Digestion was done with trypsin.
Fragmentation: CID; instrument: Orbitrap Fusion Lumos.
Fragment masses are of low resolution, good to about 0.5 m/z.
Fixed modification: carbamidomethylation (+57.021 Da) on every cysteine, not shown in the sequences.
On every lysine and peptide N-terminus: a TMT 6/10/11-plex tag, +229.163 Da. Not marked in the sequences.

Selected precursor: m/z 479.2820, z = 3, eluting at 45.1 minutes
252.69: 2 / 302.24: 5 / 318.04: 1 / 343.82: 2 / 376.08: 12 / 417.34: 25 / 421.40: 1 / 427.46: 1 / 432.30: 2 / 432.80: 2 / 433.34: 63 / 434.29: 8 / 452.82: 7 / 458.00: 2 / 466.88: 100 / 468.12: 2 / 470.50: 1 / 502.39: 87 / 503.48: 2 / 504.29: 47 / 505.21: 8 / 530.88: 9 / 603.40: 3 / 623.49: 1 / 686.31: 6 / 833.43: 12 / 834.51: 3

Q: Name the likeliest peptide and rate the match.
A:
  QEAQFVAGK, confident

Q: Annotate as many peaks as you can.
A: y2 = 433.34, y3 = 504.29, y4 = 603.40, y4^2 = 302.24, b4 = 686.31, b5 = 833.43, b5^2 = 417.34, b6^2 = 466.88, b7^2 = 502.39, y5^2 or y1 = 376.08, b8^2 or y8-H2O^2 = 530.88, y2 iso1 = 434.29, y3 iso1 = 505.21, b5 iso1 = 834.51

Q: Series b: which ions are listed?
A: b4, b5, b6 and b7.

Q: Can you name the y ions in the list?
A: y2, y3 and y4.